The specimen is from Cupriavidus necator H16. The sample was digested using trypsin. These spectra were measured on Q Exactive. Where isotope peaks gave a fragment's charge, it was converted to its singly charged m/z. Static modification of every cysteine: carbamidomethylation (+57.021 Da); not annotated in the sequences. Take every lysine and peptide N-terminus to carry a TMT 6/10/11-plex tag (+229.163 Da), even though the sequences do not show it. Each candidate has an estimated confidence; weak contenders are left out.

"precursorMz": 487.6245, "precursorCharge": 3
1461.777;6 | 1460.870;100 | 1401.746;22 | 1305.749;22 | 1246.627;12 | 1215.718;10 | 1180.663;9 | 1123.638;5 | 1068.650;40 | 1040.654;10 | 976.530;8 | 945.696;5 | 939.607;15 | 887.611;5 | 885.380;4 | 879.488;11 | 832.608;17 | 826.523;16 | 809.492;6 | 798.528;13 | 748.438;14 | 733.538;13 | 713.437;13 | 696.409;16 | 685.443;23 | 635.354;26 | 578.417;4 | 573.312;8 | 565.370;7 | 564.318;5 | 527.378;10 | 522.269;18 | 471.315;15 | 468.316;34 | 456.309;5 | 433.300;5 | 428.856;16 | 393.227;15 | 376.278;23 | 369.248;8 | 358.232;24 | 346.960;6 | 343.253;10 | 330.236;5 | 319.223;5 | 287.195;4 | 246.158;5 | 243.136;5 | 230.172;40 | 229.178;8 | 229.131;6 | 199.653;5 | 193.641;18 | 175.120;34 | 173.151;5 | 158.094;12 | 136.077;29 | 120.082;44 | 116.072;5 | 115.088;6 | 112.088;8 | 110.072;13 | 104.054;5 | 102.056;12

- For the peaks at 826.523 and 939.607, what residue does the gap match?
  The residue mass of leucine or isoleucine (L/I) is 113.084, which matches the gap of 113.084.

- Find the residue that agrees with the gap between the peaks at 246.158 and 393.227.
  The interval measures 147.069 and matches phenylalanine (F), residue mass 147.068.

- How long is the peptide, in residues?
  It has 10 residues.

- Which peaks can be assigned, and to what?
  imm(E) (102.056); imm(M) (104.054); imm(R-NH3) (112.088); imm(F) (120.082); y1-NH3 (158.094); y1 (175.120); b1^2 (193.641); y2-NH3 (229.131); tag ion (230.172); y2 (246.158); y3 (393.227); b2-NH3 (468.316); y4 (522.269); b3-NH3 (565.370); y5 (635.354); a4 (685.443); b4-NH3 (696.409); b4 (713.437); y6 (748.438); a5 (798.528); b5-NH3 (809.492); b5 (826.523); y7 (879.488); b6 (939.607); y8 (976.530); a7 (1040.654); b7 (1068.650); b8 (1215.718); precursor (1460.870)

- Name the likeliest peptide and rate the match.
  RVPMLLEFAR - 0.99

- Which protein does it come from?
  ABC-type transporter, ATPase component: LOSE family (H16_A2602, Q0K8I7), residues 126 to 135; number of other genes with the same peptide: 1.